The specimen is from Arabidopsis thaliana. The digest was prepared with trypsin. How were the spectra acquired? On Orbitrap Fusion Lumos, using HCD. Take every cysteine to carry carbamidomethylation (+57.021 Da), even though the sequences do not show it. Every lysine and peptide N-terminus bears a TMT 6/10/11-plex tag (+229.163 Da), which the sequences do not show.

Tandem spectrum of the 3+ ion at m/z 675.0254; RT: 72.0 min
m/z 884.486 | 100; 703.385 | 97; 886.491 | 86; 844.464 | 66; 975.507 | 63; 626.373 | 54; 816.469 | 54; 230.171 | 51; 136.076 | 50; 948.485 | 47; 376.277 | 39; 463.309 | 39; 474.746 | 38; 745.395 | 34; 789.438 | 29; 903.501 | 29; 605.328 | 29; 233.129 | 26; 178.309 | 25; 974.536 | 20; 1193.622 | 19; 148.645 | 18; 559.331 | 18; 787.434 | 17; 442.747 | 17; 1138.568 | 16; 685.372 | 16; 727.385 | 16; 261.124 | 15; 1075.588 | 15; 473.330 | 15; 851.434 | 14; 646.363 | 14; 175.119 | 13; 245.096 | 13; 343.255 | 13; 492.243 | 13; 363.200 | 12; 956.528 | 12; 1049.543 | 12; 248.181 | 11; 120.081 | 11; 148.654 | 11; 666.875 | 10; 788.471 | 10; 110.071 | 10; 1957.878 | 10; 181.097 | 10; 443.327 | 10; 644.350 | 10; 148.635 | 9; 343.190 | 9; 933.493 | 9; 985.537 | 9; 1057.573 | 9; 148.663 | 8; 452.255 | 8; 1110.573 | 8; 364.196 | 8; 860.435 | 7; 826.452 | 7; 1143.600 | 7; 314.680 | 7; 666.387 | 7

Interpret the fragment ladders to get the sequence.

The precursor at m/z 675.0254 with charge 3+ has a neutral mass of 2022.054 Da.

Stepping through the y ions from the C-terminus, beginning from water plus a proton (19.018):
y1 175.119: +156.101 = R
y3 363.200: +188.081 = a gap that fits G + M, or S + T (order open)
y4 492.243: +129.043 = E
y5 605.328: +113.085 = L/I
y7 851.434: +246.106 = a gap that fits M(+15.99) + V (order open)
y8 948.485: +97.051 = P
Last y ion to MH+: 1074.58 = an unread stretch

b ladder (N-terminus first), start = proton (1.007):
b1 343.255: +342.248 = L/I with the terminal +229.16
b3 559.331: +216.076 = a gap that fits D + T, or E + S (order open)
b4 646.363: +87.032 = S
b5 703.385: +57.022 = G
b6 816.469: +113.084 = L/I
b7 903.501: +87.032 = S
b8 974.536: +71.035 = A
b9 1075.588: +101.052 = T

Result: L[gap 216.076]SGLSATP[gap 246.106]LE[gap 188.081]R, incomplete where a mass is shown. L = Leu or Ile.

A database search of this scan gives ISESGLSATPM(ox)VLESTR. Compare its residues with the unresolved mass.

216.076: SE, 216.075 by calculation
246.106: M(ox)V, 246.104 by calculation
188.081: ST, 188.080 by calculation
Peptide mass: 2022.051 Da (calculated).

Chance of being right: 0.99
Fragment matches: y1 (175.119) | whole tag (230.171) | b1 (343.255) | y3 (363.200) | y8-CH4SO++ (442.747) | y8++ (474.746) | y4 (492.243) | b3 (559.331) | y5 (605.328) | b4 (646.363) | b5-H2O (685.372) | b5 (703.385) | y7-CH4SO (787.434) | a6 (788.471) | b6 (816.469) | y7 (851.434) | y8-CH4SO (884.486) | b7 (903.501) | y8 (948.485) | b8-H2O (956.528) | b8 (974.536) | y9-CH4SO (985.537) | b9-H2O (1057.573) | b9 (1075.588) | y11-CH4SO (1143.600)